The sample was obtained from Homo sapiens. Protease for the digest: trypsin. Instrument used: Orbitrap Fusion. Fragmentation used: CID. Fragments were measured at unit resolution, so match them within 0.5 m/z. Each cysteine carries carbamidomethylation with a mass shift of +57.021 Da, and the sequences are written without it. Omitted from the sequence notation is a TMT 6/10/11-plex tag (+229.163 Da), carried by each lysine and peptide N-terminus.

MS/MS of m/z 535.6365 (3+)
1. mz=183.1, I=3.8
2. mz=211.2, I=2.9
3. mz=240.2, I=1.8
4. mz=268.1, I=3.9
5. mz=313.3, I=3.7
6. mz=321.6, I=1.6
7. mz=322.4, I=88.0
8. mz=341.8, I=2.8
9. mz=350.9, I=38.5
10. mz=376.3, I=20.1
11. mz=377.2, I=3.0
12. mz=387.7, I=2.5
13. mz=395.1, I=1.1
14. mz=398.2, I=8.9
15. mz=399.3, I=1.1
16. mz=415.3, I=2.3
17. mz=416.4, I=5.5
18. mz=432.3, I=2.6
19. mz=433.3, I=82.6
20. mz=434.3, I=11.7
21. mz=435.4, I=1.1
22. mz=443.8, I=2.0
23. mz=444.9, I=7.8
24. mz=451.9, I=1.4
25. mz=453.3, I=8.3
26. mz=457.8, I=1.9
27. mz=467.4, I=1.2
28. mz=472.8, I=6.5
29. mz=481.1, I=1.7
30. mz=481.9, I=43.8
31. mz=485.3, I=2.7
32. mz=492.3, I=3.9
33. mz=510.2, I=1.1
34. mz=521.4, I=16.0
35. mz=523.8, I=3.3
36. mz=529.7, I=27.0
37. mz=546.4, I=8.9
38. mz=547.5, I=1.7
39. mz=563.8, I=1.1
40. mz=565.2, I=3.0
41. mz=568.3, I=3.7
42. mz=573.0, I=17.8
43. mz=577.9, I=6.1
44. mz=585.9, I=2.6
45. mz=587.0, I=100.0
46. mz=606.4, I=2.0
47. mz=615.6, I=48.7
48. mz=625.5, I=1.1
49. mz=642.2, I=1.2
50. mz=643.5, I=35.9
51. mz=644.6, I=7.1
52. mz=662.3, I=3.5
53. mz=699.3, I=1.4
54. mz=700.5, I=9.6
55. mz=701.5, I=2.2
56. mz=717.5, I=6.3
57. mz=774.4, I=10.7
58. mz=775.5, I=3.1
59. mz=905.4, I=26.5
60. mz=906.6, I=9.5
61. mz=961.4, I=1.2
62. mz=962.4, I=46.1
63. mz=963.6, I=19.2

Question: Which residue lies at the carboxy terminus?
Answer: Residue: lysine (K).

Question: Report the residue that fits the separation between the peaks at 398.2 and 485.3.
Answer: The gap comes to 87.1. The residue that fits is serine (S), residue mass 87.0.

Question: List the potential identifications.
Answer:
1. PASTMGMGPLGK - 99%

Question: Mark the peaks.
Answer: b10 2+ 587.0, y4 2+ 322.4, y2 433.3, b11 2+ 615.6, b8 962.4, b8 2+ 481.9, y5 2+ 350.9, y4 643.5, prec-H2O 3+ 529.7, b7 905.4, y1 376.3, b8 13C 963.6, b9-H2O 2+ 521.4, y2 13C 434.3, b6 774.4, y5 700.5, b7 13C 906.6, y3 546.4, b2 398.2, b7 2+ 453.3, y4 13C 644.6, b8-H2O 2+ 472.8, b5 717.5, b10-H2O 2+ 577.9, b4-H2O 568.3, b6 13C 775.5, y1 13C 377.2, b3 485.3, b6 2+ 387.7, y2-H2O 415.3, y5 13C 701.5, b11-H2O 2+ 606.4, y3 13C 547.5, b2 13C 399.3

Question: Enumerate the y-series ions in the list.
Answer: y1, y2, y3, y4 and y5.

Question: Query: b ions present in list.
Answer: b2, b3, b5, b6, b7, b8, b10 and b11.